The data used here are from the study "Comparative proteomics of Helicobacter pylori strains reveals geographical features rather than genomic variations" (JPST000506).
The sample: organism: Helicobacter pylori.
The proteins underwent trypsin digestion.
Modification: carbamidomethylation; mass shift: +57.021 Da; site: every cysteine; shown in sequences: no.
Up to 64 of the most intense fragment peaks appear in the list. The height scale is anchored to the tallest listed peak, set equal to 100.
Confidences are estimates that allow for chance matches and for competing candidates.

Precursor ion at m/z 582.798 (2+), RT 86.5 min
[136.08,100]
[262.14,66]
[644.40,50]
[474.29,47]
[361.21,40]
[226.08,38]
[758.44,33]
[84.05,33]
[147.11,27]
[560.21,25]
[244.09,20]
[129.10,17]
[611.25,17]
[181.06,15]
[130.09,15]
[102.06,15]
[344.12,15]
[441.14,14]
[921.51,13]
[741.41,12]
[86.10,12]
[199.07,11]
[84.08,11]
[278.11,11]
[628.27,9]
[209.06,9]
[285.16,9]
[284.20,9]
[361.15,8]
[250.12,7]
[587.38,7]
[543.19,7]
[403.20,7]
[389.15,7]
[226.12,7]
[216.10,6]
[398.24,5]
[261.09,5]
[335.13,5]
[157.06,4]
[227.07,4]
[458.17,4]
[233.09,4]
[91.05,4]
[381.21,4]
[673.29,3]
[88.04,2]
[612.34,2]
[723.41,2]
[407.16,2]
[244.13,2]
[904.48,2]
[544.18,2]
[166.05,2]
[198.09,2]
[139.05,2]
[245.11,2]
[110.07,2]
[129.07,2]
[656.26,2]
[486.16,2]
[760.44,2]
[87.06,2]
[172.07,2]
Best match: ENYNGLLVDK
Confidence: very high, 99%
Modifications: none; Theoretical neutral mass: 1163.5823 Da; Intensity explained: 80%; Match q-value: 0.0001; Observed mass: 1163.581 Da; Residues the ladder does not order: E1-N2
Peak identities: 84.05 [E-H2O immonium], 84.08 [K-NH3 immonium], 86.10 [L/I immonium], 87.06 [N immonium], 88.04 [D immonium], 102.06 [a1], 129.10 [y1-H2O], 130.09 [y1-NH3], 136.08 [Y immonium], 147.11 [y1], 172.07 [internal NG], 216.10 [a2], 226.08 [b2-H2O], 227.07 [b2-NH3], 244.09 [b2], 244.13 [y2-H2O], 245.11 [y2-NH3], 250.12 [internal NY-CO], 262.14 [y2], 278.11 [internal NY], 284.20 [internal GLL], 285.16 [internal NGL], 335.13 [internal YNG], 361.21 [y3], 389.15 [b3-H2O], 398.24 [internal NGLL], 407.16 [b3], 474.29 [y4], 560.21 [b5-H2O], 587.38 [y5], 644.40 [y6], 673.29 [b6-H2O], 741.41 [y7-NH3], 758.44 [y7], 904.48 [y8-NH3], 921.51 [y8]